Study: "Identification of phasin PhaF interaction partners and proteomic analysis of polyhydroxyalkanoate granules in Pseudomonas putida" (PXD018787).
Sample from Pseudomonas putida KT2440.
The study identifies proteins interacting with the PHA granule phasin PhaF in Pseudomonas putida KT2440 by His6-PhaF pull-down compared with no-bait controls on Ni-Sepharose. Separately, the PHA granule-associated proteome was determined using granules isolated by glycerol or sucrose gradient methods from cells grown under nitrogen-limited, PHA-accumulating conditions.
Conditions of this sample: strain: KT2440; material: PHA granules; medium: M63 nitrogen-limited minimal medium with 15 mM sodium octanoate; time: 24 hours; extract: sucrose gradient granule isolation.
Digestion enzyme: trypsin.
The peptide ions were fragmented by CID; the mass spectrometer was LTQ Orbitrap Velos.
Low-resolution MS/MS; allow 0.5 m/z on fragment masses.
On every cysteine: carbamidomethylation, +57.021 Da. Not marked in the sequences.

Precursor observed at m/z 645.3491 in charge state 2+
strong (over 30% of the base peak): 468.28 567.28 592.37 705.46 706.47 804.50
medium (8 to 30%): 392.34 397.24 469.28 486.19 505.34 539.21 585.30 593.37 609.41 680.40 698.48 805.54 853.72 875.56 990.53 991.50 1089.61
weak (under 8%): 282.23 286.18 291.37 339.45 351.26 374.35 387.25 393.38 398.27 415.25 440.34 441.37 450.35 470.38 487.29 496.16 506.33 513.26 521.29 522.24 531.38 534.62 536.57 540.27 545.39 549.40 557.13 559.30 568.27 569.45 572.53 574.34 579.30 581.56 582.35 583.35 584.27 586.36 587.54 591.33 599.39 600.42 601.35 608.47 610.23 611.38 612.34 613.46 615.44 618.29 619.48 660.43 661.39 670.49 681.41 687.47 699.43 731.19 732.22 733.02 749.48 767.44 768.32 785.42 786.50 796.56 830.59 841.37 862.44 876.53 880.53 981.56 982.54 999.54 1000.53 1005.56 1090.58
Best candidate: EAVDAVLSITGSK
Posterior probability: 99%
Alternatives: none in contention
Formula: C55H96N14O21; Explained intensity: 73%; From protein: Poly(3-hydroxyalkanoate) polymerase 1 (phaA, Q88D25); Residues: 276-288; Protein's organism: Pseudomonas putida; Precursor neutral mass: 1288.684 Da
Peak annotations: 392.34 y4 | 505.34 y5 | 592.37 y6 | 705.46 y7 | 804.50 y8 | 875.56 y9 | 990.53 y10 | 1089.61 y11 | 415.25 b4 | 486.19 b5 | 585.30 b6 | 698.48 b7 | 785.42 b8 | 999.54 b10 | 574.34 y6-H2O | 687.47 y7-H2O | 282.23 b3-H2O | 397.24 b4-H2O | 468.28 b5-H2O | 567.28 b6-H2O | 680.40 b7-H2O | 767.44 b8-H2O | 880.53 b9-H2O | 981.56 b10-H2O | 387.25 a4 | 393.38 y4 isotope | 398.27 b4-H2O isotope | 469.28 b5-H2O isotope | 506.33 y5 isotope | 568.27 b6-H2O isotope | 586.36 b6 isotope | 593.37 y6 isotope | 681.41 b7-H2O isotope | 699.43 b7 isotope | 706.47 y7 isotope | 768.32 b8-H2O isotope | 805.54 y8 isotope | 876.53 y9 isotope | 982.54 b10-H2O isotope | 991.50 y10 isotope | 1000.53 b10 isotope | 1090.58 y11 isotope